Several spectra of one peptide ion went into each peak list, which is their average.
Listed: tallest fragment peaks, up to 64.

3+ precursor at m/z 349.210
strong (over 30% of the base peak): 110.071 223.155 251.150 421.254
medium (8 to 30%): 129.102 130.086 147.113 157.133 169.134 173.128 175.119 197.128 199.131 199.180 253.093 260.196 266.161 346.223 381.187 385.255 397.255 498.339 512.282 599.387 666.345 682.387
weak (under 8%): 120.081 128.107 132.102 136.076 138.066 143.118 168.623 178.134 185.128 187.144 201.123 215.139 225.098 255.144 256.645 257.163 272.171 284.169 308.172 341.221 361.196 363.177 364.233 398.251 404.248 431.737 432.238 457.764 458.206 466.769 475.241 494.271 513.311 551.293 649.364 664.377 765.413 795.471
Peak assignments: 132.102 -> y1 | 260.196 -> y2 | 397.255 -> y3 | 199.131 -> y3^2 | 512.282 -> y4 | 256.645 -> y4^2 | 682.387 -> y6 | 795.471 -> y7 | 251.150 -> b2 | 364.233 -> b3 | 421.254 -> b4 | 649.364 -> b6 | 457.764 -> b8^2 | 494.271 -> y4-18 | 664.377 -> y6-18 | 346.223 -> b3-18 | 223.155 -> a2 | 225.098 -> DH-28 internal | 253.093 -> DH internal | 266.161 -> HK internal | 381.187 -> DHK internal | 110.071 -> Imm-H | 398.251 -> y3 isotope
Call: HILGLDHKI [99%]
Mods: none | Chemical formula: C48H80N14O12 | Monoisotopic mass: 1044.6080 Da | Explained intensity: 53% | Source protein: Stationary-phase-induced ribosome-associated protein (sra, P68191) | Residues the ladder does not order: H1-I2

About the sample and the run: Sample from Escherichia coli. The data were collected using HCD fragmentation.